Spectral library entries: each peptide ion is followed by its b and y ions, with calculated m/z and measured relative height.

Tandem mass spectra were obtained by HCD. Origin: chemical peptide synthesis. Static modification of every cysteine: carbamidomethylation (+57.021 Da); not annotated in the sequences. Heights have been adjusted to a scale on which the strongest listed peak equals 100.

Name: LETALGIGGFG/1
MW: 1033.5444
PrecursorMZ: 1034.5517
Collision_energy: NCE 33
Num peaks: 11
223.108 41 y2+
243.134 38 b2+
337.151 45 y4+
344.182 54 b3+
415.219 51 b4+
450.235 17 y5+
507.256 29 y6+
528.303 15 b5+
585.324 100 b6+
620.340 22 y7+
698.408 12 b7+

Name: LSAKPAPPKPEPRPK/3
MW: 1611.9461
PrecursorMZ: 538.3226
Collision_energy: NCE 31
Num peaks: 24
147.113 5 y1+
201.123 10 b2+
272.160 2 b3+
333.203 36 b7++
362.211 50 y6++
381.729 6 b8++
400.255 3 b4+
445.777 8 b9++
497.319 43 y4+
523.311 51 y9++
558.824 9 b11++
568.345 23 b6+
607.351 62 b12++
626.362 4 y5+
665.398 13 b7+
671.404 5 y12++
706.922 14 y13++
723.415 100 y6+
750.438 14 y14++
762.451 2 b8+
851.510 5 y7+
890.546 13 b9+
948.562 7 y8+
1045.615 2 y9+

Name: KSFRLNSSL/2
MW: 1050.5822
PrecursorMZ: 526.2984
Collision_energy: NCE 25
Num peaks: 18
132.102 15 y1+
216.134 7 b2+
219.134 22 y2+
306.166 7 y3+
363.203 1 b3+
373.719 7 b6++
417.235 23 b7++
420.209 2 y4+
460.751 96 b8++
519.304 7 b4+
533.293 3 y5+
632.388 5 b5+
689.394 5 y6+
746.431 10 b6+
833.463 7 b7+
836.462 22 y7+
920.495 8 b8+
923.495 100 y8+

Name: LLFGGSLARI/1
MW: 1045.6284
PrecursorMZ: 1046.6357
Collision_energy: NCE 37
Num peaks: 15
227.175 11 b2+
288.203 3 y2+
359.240 3 y3+
374.244 2 b3+
431.265 1 b4+
472.324 2 y4+
488.287 1 b5+
559.356 1 y5+
575.319 5 b6+
673.399 2 y7+
688.403 2 b7+
759.440 1 b8+
820.468 3 y8+
915.541 9 b9+
933.552 100 y9+